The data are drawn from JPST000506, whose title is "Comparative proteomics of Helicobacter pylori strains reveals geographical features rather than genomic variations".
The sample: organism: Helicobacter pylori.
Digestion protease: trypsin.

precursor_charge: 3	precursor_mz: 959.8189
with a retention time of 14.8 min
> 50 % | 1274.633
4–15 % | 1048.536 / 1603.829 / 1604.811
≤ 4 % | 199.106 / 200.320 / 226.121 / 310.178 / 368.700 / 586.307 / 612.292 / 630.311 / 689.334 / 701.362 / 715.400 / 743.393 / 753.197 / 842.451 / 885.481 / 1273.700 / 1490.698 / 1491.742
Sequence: KDGDTILVGGFGLC[+57.0215]GIPEYAIDYIYK
Posterior probability: 90%
Competing matches: none found
Molecular formula: C133H201N29O40S | Precursor mass error: +1.5 ppm | Explained intensity: 93% | Cleavages seen: 11 of 25 | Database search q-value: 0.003 | Species: Helicobacter pylori | Specificity: one end was not made by the enzyme
Peak annotations: y10 1274.633, b16 1603.829, y8 1048.536, y13 1604.811, b8 842.451, b15 1490.698, b6 630.311, b7 743.393, y4 586.307, b13 1273.700, a7 715.400, y7 885.481, y5 701.362, y2 310.178, b6-H2O 612.292, b2-H2O 226.121